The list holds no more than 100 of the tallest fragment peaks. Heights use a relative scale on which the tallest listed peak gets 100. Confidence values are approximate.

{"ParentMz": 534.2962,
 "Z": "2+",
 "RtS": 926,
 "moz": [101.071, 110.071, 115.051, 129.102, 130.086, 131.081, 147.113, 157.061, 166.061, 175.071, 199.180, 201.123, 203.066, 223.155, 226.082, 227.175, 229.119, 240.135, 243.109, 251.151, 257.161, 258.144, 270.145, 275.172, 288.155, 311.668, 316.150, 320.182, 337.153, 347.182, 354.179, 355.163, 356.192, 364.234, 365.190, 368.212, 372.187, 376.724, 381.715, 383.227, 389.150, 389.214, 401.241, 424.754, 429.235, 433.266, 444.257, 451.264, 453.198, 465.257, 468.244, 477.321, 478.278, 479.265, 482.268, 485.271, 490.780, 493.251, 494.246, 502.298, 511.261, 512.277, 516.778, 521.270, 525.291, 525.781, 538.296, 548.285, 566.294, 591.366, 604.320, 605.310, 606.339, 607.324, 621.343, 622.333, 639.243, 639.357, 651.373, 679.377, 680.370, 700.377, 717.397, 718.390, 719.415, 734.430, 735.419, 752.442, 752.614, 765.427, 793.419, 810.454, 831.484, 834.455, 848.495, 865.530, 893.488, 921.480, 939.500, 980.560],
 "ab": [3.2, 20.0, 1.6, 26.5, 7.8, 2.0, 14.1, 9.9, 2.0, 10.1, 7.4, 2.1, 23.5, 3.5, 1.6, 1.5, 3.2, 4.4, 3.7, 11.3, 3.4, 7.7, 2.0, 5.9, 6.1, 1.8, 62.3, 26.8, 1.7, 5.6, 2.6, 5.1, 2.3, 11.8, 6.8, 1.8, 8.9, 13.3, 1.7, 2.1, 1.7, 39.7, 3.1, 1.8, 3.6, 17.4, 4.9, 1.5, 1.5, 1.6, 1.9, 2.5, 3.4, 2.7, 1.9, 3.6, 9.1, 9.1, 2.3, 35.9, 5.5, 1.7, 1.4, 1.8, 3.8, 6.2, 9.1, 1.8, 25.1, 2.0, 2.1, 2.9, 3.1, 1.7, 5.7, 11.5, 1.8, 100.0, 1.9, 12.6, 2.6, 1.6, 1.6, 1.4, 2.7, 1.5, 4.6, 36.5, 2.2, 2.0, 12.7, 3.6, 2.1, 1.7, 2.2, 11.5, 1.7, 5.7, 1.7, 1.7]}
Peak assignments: 101.07 [Q immonium]; 110.07 [H immonium]; 129.10 [y1-18]; 130.09 [y1-17]; 147.11 [y1]; 175.07 [a2]; 199.18 [int. LI-28]; 201.12 [int. DL-28]; 203.07 [b2]; 223.16 [int. IH-28]; 227.18 [int. LI]; 229.12 [int. DL]; 243.11 [int. NQ]; 251.15 [int. IH]; 257.16 [y2-18]; 258.14 [y2-17]; 275.17 [y2]; 288.16 [a3]; 311.67 [y5-17(2+)]; 316.15 [b3]; 320.18 [y5(2+)]; 356.19 [int. INQ]; 364.23 [int. LIH]; 368.21 [y6-17(2+)]; 372.19 [y3-17]; 376.72 [y6(2+)]; 389.21 [y3]; 401.24 [a4]; 424.75 [y7-17(2+)]; 429.24 [b4]; 433.27 [y7(2+)]; 477.32 [int. LIHI]; 478.28 [int. IHIN]; 482.27 [y8-17(2+)]; 485.27 [y4-17]; 490.78 [y8(2+)]; 493.25 [int. HINQ]; 502.30 [y4]; 525.29 [precursor-18(2+)]; 525.78 [precursor-17(2+)]; 538.30 [a5]; 548.29 [b5-18]; 566.29 [b5]; 622.33 [y5-17]; 639.36 [y5]; 679.38 [b6]; 735.42 [y6-17]; 752.44 [y6]; 765.43 [a7]; 793.42 [b7]; 848.50 [y7-17]; 865.53 [y7]; 893.49 [a8]; 921.48 [b8]; 980.56 [y8]
Putative IDs:
  SDLIHINQK (confident, 99%)
Mods: none | Explained intensity: 85% | Cleavages seen: 8 of 8 | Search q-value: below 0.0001 | Protein match: Peptidoglycan-binding LysM (Amuc_0821, B2UQB9) | Residues: 149-157 | Organism: Akkermansia muciniphila

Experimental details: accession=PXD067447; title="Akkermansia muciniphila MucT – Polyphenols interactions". The biological material was derived from Akkermansia muciniphila ATCC BAA-835. Cleaved with trypsin. Precursors were fragmented using HCD; instrument: Orbitrap Exploris 480.